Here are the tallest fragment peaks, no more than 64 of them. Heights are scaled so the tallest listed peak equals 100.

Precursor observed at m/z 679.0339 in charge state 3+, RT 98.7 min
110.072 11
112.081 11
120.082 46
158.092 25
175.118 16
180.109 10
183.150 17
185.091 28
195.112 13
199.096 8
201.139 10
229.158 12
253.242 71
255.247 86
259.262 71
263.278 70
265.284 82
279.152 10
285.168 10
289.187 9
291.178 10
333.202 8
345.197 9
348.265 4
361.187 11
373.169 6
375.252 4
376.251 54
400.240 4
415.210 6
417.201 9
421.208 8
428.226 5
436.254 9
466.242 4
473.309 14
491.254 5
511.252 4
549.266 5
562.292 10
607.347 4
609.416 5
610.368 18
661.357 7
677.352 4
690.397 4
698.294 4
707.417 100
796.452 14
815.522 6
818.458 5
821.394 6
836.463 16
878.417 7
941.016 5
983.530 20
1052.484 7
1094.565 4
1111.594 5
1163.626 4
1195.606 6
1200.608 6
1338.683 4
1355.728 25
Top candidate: [TMTpro]-APPPEQQFEPPLQPR, confident, 99%
Mods: a TMTpro tag on the N-terminus
Theoretical neutral mass: 2034.0859 Da
Precursor error: -3.0 ppm
Bond coverage: 9 of 14
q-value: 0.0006
Measured neutral mass: 2034.080 Da
Order not fixed by the main ion series: P3-E5, P11-P14
Annotation: 707.42: y6, 376.25: b1, 120.08: F immonium, 158.09: y1-NH3, 983.53: y8, 610.37: y5, 175.12: y1, 836.46: y7, 473.31: b2, 796.45: b5, 436.25: internal PPLQ, 421.21: internal PPPE, 549.27: internal PPPEQ, 818.46: y7-H2O, 1111.59: y9, 690.40: y6-NH3, 1094.57: y9-NH3

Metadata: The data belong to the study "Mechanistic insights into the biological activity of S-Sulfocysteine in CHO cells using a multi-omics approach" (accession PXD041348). Material from Cricetulus griseus was analysed. The protease here was trypsin. The experiment used timsTOF Pro as its mass spectrometer.